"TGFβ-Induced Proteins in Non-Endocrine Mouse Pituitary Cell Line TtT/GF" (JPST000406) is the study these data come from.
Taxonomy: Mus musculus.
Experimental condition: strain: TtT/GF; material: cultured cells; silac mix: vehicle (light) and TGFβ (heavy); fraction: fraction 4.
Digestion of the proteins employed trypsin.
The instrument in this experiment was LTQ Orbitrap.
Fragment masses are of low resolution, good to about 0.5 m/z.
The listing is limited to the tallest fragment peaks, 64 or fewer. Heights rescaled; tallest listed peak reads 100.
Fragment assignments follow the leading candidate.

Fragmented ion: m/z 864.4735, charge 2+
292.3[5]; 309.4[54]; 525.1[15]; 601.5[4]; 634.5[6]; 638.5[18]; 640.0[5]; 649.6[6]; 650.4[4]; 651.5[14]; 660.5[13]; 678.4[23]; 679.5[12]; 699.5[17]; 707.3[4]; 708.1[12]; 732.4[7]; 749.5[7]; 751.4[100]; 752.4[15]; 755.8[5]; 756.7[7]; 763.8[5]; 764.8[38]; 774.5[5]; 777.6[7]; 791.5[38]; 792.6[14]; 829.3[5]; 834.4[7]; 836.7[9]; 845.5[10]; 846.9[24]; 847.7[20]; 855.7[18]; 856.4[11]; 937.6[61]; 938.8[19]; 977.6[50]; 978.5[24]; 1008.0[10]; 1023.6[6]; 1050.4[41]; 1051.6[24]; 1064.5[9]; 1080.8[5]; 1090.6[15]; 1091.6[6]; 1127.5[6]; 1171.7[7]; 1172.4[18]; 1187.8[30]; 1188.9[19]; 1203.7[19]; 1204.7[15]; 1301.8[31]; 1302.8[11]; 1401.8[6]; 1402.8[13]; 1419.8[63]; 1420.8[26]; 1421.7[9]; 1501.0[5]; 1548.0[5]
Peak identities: y2 +QR(+6) (309.4), y5 +LTD (638.5), y6 +L (751.4), y8 +AD (937.6), y10 +HL (1187.8), y11 +N (1301.8), y11^2+ (651.5), y12^2+ +I (708.1), y13^2+ +I (764.8), b6 (678.4), b7 +L (791.5), b9 +AD (977.6), b10 +L (1090.6), b11 +L (1203.7), b13 +TD (1419.8), b14 +Q (1548.0), y2-17 (292.3), b6-18 (660.5), b8-17 (845.5), b13-18 (1401.8), b13-17 (1402.8), prec-18^2+ (855.7), b6 M+1 (679.5), y6 M+1 (752.4), b7 M+1 (792.6), y8 M+1 (938.8), b9 M+1 (978.5), b10 M+1 (1091.6), y10 M+1 (1188.9), b11 M+1 (1204.7), y11 M+1 (1302.8), b13 M+1 (1420.8)
Peptide: AEIINHLADLLTDQR(+6)
How sure: very strong, 99%
Runners-up: n/a
Chemical formula: C68[13C]6H124N22O25; Theoretical neutral mass: 1726.9309 Da; Share of listed intensity explained: 71%; Bond coverage: 11 of 14; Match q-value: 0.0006; Species: Mus musculus; Measured neutral mass: 1726.932 Da